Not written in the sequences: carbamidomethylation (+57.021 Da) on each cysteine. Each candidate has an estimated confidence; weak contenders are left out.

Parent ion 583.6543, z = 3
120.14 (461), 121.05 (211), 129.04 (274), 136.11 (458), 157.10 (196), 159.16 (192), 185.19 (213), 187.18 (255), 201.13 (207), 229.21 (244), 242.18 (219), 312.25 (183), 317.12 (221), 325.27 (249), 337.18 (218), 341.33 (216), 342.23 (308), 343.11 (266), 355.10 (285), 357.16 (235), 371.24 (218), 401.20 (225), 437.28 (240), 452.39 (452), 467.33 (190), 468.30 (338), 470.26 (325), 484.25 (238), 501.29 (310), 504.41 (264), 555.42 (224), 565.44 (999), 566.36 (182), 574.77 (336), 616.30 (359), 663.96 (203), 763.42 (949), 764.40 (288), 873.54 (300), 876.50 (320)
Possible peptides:
1) TGIEISSNAIFDIQIK, probability 0.90
Modifications: none
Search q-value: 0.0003
Order taken from the database: T1-G2, I3-E4, I5-S6, S7-A9, I13-K16
Ion assignments: {"immonium F": 120.14, "y1-H2O+": 129.04, "b2+": 159.16, "y2-H2O+": 242.18, "y3-NH3+": 371.24, "b4+": 401.20, "b9++": 437.28, "y4+": 501.29, "y10++": 574.77, "y5+": 616.30, "y6+": 763.42, "y6+ isotope": 764.40, "b9+": 873.54, "y7+": 876.50}

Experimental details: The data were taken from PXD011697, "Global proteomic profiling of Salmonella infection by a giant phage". Organism: Salmonella phage SPN3US. Digestion protease: trypsin. Instrument of acquisition: Orbitrap Fusion Lumos. Fragment tolerance: 0.5 m/z.